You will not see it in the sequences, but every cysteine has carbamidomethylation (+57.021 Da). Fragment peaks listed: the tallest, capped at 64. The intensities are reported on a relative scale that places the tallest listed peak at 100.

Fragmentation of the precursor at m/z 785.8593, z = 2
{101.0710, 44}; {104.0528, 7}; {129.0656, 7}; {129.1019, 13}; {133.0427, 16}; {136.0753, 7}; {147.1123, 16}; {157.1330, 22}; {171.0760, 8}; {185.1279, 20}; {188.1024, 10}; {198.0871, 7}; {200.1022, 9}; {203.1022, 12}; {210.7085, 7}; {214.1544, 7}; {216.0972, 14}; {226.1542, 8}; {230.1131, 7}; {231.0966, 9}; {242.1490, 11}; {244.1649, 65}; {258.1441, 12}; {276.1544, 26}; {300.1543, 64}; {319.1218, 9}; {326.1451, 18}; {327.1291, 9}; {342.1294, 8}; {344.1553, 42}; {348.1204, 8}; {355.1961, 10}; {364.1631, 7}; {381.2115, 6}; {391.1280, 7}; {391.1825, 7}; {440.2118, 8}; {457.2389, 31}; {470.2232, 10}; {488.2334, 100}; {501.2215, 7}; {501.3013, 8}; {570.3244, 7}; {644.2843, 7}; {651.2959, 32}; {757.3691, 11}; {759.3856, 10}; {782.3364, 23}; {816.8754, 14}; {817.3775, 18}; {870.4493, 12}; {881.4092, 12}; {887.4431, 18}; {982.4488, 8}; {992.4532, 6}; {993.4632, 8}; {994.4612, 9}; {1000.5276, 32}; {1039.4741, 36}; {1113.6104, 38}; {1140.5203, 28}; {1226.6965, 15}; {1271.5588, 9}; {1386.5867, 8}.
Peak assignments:
147.1123 y1 +K
276.1544 y2 +E
391.1825 y3 +D
488.2334 y4 +P
651.2959 y5 +Y
782.3364 y6 +M
881.4092 y7 +V
982.4488 y8 +T
1039.4741 y9 +G
1140.5203 y10 +T
1271.5588 y11 +M
1386.5867 y12 +D
185.1279 b2 +LA
300.1543 b3 +D
129.1019 y1-H2O
258.1441 y2-H2O
470.2232 y4-H2O
157.1330 a2
342.1294 int PDE
348.1204 int DMT
104.0528 immonium M
136.0753 immonium Y
Best hit: LADMTGTVMYPDEK, very high, 99%
Molecular formula: C67H107N15O24S2
Monoisotopic mass: 1569.7055 Da
Intensity explained: 44%
Bond coverage: 12 of 13
Protein match: Complex I-49kD (LOC116303509, A0A6P8IPW9)
Location: 54-67
Neutral mass: 1569.704 Da
Order not fixed by the main ion series: L1-A2
Probably mixed in: NTQIILQEESGIPK (2+, m/z 785.43): b2 216.0972, y2 244.1649, b3 344.1553, b4 457.2389, y5 501.3013, b5 570.3244, y7 759.3856, y8 887.4431, y9 1000.5276, y10 1113.6104, y11 1226.6965

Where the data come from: Sample: Actinia fragacea. Protease for the digest: trypsin. MS used: Q Exactive HF.